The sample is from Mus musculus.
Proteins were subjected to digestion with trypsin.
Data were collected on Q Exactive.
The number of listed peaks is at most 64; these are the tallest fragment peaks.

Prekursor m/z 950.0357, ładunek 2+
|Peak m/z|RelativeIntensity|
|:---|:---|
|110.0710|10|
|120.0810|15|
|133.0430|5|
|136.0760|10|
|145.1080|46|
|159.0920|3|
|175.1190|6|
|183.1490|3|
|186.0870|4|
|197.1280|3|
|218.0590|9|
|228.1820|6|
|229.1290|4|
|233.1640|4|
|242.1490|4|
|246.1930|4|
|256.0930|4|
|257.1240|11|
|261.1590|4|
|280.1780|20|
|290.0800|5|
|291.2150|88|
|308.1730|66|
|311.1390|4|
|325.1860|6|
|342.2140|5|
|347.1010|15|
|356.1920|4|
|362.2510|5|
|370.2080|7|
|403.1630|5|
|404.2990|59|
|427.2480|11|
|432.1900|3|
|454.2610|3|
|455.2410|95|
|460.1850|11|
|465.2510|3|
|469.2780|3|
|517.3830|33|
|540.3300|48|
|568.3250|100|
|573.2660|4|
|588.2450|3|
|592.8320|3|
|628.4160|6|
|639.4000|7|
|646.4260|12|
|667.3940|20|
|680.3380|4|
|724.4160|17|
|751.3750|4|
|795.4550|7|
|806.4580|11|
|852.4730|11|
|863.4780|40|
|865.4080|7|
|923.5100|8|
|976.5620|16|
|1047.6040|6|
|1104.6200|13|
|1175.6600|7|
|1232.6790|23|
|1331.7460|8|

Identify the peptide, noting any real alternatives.
(+144.10)-YFLVGAGAIGC(+57.02)ELLK(+144.10)
Est. probability: 99%

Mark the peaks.
120.0810 → F immonium
133.0430 → C(cam) immonium
136.0760 → Y immonium
145.1080 → tag ion
186.0870 → int. GAG
218.0590 → int. GC(+57.02)
233.1640 → int. FL-CO
242.1490 → int. GAI
257.1240 → int. GAGA
261.1590 → int. FL
280.1780 → a1
290.0800 → int. C(+57.02)E
291.2150 → y1
308.1730 → b1
347.1010 → int. GC(+57.02)E
403.1630 → int. C(+57.02)EL
404.2990 → y2
427.2480 → a2
455.2410 → b2
460.1850 → int. IGC(+57.02)E
517.3830 → y3
540.3300 → a3
568.3250 → b3
628.4160 → y4-H2O
639.4000 → a4
646.4260 → y4
667.3940 → b4
724.4160 → b5
795.4550 → b6
806.4580 → y5
852.4730 → b7
863.4780 → y6
923.5100 → b8
976.5620 → y7
1047.6040 → y8
1104.6200 → y9
1175.6600 → y10
1232.6790 → y11
1331.7460 → y12

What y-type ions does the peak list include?
y1, y2, y3, y4, y5, y6, y7, y8, y9, y10, y11 and y12.